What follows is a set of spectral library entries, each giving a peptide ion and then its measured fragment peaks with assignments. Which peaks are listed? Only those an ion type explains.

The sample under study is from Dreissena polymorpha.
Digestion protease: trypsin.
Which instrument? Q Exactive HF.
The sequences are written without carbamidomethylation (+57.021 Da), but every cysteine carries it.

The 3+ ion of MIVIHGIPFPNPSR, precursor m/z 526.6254
[
110.072 [48.5%] [imm. H]
120.081 [65.5%] [imm. F]
175.119 [33.8%] [y1]
195.089 [7.6%] [int HG]
212.102 [21.6%] [int PN]
217.136 [87.4%] [a2]
245.129 [27.2%] [b2]
251.150 [8.0%] [int IH]
285.652 [8.9%] [y5 2+]
308.170 [10.2%] [int IHG]
342.174 [20.2%] [y3-NH3]
344.199 [8.1%] [b3]
359.203 [35.9%] [y3]
407.239 [9.5%] [int VIHG]
473.244 [11.4%] [y4]
570.299 [100.0%] [y5]
651.365 [35.5%] [b6]
764.448 [31.4%] [b7]
814.420 [45.5%] [y7]
984.529 [7.7%] [y9]
]
Estimated confidence: 99%